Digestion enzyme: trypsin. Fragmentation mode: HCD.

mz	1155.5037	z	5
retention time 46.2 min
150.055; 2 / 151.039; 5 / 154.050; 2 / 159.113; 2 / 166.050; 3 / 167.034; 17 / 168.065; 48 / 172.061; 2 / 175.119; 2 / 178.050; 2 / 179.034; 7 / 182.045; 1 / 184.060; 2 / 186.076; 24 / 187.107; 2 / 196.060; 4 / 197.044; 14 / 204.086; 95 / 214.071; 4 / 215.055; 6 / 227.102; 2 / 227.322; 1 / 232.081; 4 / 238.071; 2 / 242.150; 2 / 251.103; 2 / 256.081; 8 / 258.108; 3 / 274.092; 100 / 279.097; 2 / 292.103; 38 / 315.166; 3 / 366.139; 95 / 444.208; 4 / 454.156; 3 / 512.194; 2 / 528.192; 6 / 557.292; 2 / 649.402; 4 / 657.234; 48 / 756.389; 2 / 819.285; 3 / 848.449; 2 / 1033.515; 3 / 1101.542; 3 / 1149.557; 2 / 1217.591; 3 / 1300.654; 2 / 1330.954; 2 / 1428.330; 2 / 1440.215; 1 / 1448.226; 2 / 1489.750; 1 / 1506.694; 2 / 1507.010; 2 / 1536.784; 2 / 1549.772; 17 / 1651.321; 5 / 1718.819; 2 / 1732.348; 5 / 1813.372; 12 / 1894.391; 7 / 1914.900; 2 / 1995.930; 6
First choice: SVQEIQATFFYFTPN[Glycan:HexNAc5Hex7Fuc1NeuAc2]KTEDTIFLR
Match confidence: strong
Formula: C245H378N38O120
Monoisotopic mass: 5772.4644 Da
Measured neutral mass: 5772.482 Da
Peak labels: 274.092 NeuAc-H2O | 366.139 HexHexNAc | 204.086 HexNAc | 657.234 HexHexNAcNeuAc | 168.065 HexNAc-2H2O | 292.103 NeuAc | 186.076 HexNAc-H2O | 1549.772 Y1++ | 1813.372 Y4++ | 1894.391 Y5++ | 528.192 Hex2HexNAc | 1732.348 Y3++ | 1651.321 Y2++ | 444.208 b4 | 649.402 y5 | 1033.515 Y1+++ | 258.108 int(QE) | 315.166 b3 | 159.113 a2 | 512.194 HexHexNAcFuc | 187.107 b2 | 557.292 b5 | 175.119 y1 | 1448.226 Y0++ | 242.150 int(IQ) | 756.389 b7